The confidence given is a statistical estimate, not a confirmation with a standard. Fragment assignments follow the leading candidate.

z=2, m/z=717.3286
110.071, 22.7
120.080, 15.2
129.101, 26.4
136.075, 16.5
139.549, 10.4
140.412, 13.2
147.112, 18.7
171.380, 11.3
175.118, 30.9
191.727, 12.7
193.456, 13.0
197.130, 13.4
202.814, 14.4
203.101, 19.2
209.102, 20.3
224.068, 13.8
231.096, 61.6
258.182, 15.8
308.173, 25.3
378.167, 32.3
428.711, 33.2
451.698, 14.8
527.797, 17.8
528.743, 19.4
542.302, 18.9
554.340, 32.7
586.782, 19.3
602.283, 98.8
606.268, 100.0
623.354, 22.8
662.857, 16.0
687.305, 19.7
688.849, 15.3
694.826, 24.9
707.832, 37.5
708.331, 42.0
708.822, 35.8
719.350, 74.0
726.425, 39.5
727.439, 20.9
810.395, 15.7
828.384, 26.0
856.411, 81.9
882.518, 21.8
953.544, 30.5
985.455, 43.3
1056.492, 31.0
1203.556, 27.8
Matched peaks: 110.07 H immonium; 120.08 F immonium; 175.12 y1; 203.10 a2; 231.10 b2; 308.17 internal HLG; 378.17 b3; 428.71 y7 2+; 528.74 y9 2+; 602.28 y10 2+; 606.27 y5; 708.33 p-H2O 2+; 708.82 p-NH3 2+; 719.35 y6; 828.38 b7; 856.41 y7; 985.46 y8; 1056.49 y9; 1203.56 y10
Sequences that fit:
- TEFAEHLGEMNR (99%)
Modifications: none; Chemical formula: C60H92N18O21S; Error: +1.5 ppm; Cleavages seen: 7 of 11; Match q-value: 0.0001; Protein's organism: Homo sapiens; Order taken from the database: T1-E2, G8-N11

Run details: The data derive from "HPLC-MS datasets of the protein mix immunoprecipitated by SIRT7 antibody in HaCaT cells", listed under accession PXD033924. Derived from Homo sapiens. Cleavage enzyme: trypsin. The spectra come from Orbitrap Fusion, and fragmentation was by HCD.